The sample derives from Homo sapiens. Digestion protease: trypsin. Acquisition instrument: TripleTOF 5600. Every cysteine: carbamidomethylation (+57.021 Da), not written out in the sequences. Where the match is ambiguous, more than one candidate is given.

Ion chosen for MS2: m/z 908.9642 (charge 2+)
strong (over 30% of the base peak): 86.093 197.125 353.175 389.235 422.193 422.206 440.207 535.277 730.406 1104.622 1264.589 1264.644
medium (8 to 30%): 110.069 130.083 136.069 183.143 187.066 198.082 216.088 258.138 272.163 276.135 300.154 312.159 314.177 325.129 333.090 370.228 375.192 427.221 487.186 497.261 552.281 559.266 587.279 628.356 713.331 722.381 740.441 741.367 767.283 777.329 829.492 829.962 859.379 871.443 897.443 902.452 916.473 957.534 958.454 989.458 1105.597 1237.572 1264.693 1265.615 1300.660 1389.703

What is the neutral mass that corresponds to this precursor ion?
(m/z − 1.00728) × 2 = 1815.914 Da.

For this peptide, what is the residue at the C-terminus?
Lysine, i.e. K.

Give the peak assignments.
389.235: y3 +LEK, 730.406: y6 +NNL, 829.492: y7 +V, 957.534: y8 +Q, 1104.622: y9 +F, 1264.644: y10 +C, 440.207: b4, 713.331: b6 +LC, 422.206: b4-H2O, 535.277: b5-H2O, 197.125: a2, 86.093: immonium L/I

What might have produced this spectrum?
(-17.03)-QIQSLCFQVNNLLEK [99%]

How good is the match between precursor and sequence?
A theoretical m/z of 908.9667 puts the error at -2.8 ppm.